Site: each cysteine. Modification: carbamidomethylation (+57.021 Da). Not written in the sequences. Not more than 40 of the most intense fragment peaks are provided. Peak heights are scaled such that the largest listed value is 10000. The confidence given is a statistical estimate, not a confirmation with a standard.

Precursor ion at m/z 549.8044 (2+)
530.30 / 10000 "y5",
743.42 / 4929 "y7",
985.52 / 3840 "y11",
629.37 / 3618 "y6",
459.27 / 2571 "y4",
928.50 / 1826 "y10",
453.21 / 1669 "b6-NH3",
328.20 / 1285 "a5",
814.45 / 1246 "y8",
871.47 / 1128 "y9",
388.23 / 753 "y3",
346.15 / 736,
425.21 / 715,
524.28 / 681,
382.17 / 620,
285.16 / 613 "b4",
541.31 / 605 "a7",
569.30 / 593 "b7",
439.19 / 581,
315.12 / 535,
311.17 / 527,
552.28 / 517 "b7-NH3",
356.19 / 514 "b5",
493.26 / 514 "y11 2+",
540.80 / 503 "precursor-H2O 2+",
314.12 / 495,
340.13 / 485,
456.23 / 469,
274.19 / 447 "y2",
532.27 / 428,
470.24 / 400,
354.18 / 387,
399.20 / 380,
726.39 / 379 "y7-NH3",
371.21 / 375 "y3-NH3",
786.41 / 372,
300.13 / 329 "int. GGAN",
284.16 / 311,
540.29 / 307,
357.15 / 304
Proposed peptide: LGGGANVAANVR
ID confidence: 99%
Error: +0.1 ppm; Intensity explained: 81%; Residues whose order the peaks leave open: V11-R12

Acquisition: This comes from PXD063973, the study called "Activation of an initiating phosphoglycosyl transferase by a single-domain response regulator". Sample origin: Myxococcus xanthus DK 1622. The peptides result from digestion with trypsin. The spectra come from Orbitrap Exploris 480, and fragmentation was by HCD.